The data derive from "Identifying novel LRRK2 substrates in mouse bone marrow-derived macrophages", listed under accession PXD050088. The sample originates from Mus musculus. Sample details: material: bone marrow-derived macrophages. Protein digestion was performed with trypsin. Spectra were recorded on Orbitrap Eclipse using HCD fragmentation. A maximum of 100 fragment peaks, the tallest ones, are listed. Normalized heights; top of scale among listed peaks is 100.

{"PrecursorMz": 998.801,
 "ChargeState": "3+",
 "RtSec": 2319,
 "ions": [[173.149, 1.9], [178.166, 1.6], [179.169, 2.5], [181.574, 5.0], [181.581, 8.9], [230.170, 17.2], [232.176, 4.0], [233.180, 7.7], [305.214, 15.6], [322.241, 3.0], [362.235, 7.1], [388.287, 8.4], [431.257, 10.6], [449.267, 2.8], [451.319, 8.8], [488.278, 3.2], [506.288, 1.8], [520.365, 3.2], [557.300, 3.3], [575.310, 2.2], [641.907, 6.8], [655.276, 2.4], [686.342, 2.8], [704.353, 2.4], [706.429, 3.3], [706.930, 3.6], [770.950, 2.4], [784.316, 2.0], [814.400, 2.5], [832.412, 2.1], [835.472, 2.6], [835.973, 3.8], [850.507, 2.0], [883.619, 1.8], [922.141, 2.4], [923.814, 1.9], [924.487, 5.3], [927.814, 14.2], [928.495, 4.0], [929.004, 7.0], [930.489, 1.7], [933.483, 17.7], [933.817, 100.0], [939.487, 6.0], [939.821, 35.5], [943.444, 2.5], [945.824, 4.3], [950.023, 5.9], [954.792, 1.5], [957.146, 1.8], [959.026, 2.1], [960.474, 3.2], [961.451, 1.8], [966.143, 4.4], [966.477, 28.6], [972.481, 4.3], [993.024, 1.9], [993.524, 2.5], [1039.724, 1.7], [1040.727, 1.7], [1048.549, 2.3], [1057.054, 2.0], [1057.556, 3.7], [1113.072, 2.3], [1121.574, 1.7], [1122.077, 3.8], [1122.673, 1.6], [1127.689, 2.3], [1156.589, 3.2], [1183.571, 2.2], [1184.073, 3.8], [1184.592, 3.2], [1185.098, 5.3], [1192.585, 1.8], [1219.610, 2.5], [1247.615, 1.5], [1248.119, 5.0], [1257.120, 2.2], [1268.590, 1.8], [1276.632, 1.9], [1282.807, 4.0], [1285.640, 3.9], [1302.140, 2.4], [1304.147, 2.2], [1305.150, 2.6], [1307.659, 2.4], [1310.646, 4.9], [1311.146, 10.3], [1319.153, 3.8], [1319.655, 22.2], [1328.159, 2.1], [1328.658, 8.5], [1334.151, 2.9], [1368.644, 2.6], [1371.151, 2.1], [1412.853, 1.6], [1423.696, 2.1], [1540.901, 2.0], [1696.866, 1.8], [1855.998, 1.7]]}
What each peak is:
305.21 cleaved tag
362.24 b1
431.26 b2-H3PO4
451.32 y1
488.28 b3-H3PO4
520.37 y3++
641.91 y6++
655.28 b4-H3PO4
706.43 y7++
706.93 y7++ iso1
770.95 y8++
784.32 b5-H3PO4
835.47 y9++
835.97 y9++ iso1
883.62 y2
928.50 y11++
929.00 y11++ iso1
966.14 prec-H3PO4+++
993.02 y12++
993.52 y12++ iso1
1039.72 y3
1040.73 y3 iso1
1048.55 y13-NH3++
1057.05 y13++
1057.56 y13++ iso1
1121.57 y14++
1122.08 y14++ iso1
1184.59 y16-H3PO4++
1185.10 y16-H3PO4++ iso1
1282.81 y6
1540.90 y8
1856.00 y11
First choice: (tmtpro)-GS(ph)GS(ph)EQEGEEEEGGERK(tmtpro)K(tmtpro), 0.99
Theoretical neutral mass: 2993.3838 Da
Bonds covered: 12 of 17
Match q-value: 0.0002
Protein: RNA polymerase-associated protein CTR9 homolog (Ctr9, Q62018)
Position in protein: 940-957
Neutral mass: 2993.381 Da
Order not shown by the fragments: S2-S4, G8-E9, G13-E15